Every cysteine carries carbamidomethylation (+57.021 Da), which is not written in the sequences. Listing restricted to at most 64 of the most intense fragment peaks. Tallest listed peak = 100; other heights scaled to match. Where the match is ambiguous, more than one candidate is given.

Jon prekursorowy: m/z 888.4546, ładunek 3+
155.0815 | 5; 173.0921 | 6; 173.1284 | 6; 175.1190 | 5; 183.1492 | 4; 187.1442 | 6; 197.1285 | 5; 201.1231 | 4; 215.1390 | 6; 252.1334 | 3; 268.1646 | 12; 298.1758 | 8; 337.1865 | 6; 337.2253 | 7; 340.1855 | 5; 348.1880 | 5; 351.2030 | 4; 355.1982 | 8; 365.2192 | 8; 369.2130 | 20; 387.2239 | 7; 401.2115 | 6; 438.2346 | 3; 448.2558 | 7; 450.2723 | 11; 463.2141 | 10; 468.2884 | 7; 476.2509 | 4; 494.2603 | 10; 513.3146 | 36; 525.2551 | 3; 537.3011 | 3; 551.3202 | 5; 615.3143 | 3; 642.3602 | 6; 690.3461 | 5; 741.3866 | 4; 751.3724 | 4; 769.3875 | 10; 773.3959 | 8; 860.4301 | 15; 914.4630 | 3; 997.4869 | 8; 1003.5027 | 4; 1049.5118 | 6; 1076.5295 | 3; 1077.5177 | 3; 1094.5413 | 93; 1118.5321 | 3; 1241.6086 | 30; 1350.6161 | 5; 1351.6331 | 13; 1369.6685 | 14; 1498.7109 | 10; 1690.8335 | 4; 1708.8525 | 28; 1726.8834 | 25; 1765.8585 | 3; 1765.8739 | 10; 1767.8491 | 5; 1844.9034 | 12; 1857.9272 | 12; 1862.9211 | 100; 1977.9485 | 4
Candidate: ATLTVSLDPGPLEQFPHSMEPQLR
How sure: near certain
Molecular formula: C118H187N31O37S
Monoisotopic mass: 2662.3425 Da
Intensity explained: 71%
Bond coverage: 16 of 23
Order not shown by the fragments: A1-T2, L3-T4, V5-L7, P11-L12, P21-L23
Assigned peaks:
mz,ion
155.0815,b2-H2O
173.0921,b2
173.1284,internal-TV-CO
175.1190,y1
187.1442,internal-TL-CO
197.1285,internal-TL-H2O
201.1231,internal-TV
215.1390,internal-TL
252.1334,internal-PGP
268.1646,b3-H2O
340.1855,internal-PLE
365.2192,internal-PGPL
369.2130,b4-H2O
387.2239,b4
494.2603,internal-PGPLE
513.3146,y4
615.3143,internal-PLEQF
642.3602,y5
773.3959,y6
860.4301,y7
997.4869,y8
1076.5295,y9-H2O
1077.5177,y9-NH3
1094.5413,y9
1241.6086,y10
1369.6685,y11
1498.7109,y12
1690.8335,y14-H2O
1708.8525,y14
1765.8739,y15
1844.9034,y16-H2O
1862.9211,y16
1977.9485,y17

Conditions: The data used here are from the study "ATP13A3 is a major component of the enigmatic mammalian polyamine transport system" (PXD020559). The sample material stems from Cricetulus griseus. Recorded for this sample: strain: CHO cells; material: cells; extract: membrane fraction. The digesting enzyme was trypsin. Instrument | Q Exactive HF. Fragment peaks have been charge-reduced to 1+ wherever their charge could be determined.